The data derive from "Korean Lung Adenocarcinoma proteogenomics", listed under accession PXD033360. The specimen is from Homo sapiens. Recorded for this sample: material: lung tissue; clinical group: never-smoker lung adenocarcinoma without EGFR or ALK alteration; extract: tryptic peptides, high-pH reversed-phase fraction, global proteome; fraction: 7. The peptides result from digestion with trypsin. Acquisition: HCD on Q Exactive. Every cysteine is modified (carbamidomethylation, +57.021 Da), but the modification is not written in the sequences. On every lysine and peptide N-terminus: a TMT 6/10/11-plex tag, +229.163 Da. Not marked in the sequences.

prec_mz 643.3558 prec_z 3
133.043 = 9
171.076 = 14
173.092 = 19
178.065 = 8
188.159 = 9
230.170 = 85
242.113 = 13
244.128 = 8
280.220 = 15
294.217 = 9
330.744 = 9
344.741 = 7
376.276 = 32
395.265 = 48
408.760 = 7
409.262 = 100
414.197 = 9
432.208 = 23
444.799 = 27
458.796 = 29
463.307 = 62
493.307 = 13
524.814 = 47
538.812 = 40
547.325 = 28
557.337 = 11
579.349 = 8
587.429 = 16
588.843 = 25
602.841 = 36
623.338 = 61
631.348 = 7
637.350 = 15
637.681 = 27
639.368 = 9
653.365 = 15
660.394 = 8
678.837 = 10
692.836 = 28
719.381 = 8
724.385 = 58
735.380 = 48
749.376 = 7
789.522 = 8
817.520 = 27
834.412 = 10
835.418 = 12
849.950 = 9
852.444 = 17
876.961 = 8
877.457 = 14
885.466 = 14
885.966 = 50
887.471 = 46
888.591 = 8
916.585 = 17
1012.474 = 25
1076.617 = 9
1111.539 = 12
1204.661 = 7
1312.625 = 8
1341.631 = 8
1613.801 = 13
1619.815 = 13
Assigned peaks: 376.276 -> y1+ +K; 463.307 -> y2+ +S; 623.338 -> y3+ +C; 724.385 -> y4+ +T; 852.444 -> y5+ +Q; 1012.474 -> y6+ +C; 1111.539 -> y7+ +V; 414.197 -> y8+++ +E; 1341.631 -> y9+ +T; 587.429 -> b1+ +K; 294.217 -> b1++; 344.741 -> b2++ +T; 817.520 -> b3+ +E; 409.262 -> b3++; 916.585 -> b4+ +V; 458.796 -> b4++; 1076.617 -> b5+ +C; 538.812 -> b5++; 602.841 -> b6++ +Q; 653.365 -> b7++ +T; 835.418 -> y5-NH3+; 789.522 -> a3+; 888.591 -> a4+; 637.350 -> prec-H2O+++; 637.681 -> prec-NH3+++; 133.043 -> imm C(cam); 230.170 -> intact tag
Possible identities:
- KTEVCQTCSK [99%]
Formula: C72[13C]12H145N18[15N]3O25S2; Mass error: -1.0 ppm; Explained intensity: 54%; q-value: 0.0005; Source protein: Pre-mRNA-splicing factor RBM22 (RBM22, Q9NW64); Position in protein: 67-76